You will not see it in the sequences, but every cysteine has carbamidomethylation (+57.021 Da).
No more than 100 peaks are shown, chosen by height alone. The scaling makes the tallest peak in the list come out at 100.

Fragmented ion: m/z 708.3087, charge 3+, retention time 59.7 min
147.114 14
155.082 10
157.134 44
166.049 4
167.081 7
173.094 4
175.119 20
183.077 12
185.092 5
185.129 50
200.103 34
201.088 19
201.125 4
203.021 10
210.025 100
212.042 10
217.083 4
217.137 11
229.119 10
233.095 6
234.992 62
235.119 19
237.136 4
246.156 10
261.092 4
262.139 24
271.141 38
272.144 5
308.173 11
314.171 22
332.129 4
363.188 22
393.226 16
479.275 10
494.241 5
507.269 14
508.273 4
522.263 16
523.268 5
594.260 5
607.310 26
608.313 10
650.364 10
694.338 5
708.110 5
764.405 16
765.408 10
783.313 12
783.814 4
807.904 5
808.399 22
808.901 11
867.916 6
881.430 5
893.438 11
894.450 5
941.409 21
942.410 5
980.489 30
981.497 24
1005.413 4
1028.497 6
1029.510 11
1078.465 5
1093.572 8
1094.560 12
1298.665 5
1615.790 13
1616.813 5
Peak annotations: y1 +K (147.114); y2 +D (262.139); y3 +T (363.188); y5 +PF (607.310); y6 +S (694.338); y8 +SC (941.409); y9 +H (1078.465); y13++ (783.313); y17++ (1005.413); b2 +IA (185.129); b3 +E (314.171); y3-H2O++ (173.094); a2 (157.134); int. AEM (332.129); y5 M+1 (608.313); y13++ M+1 (783.814); y8 M+1 (942.410)
Assignment: IAEMLDEQDHSCSPFTDK (confidence 99%)
Theoretical neutral mass: 2121.8983 Da | Precursor mass error: +2.8 ppm | Matched intensity: 28% | Bond coverage: 11 of 17 | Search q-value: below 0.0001 | Order taken from the database: M4-L5, D6-D9, S11-C12, P14-F15

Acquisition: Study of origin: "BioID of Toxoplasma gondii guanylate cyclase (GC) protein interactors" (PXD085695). Organism(s): Toxoplasma gondii RH. For digestion, trypsin was used. Data acquired on Q Exactive.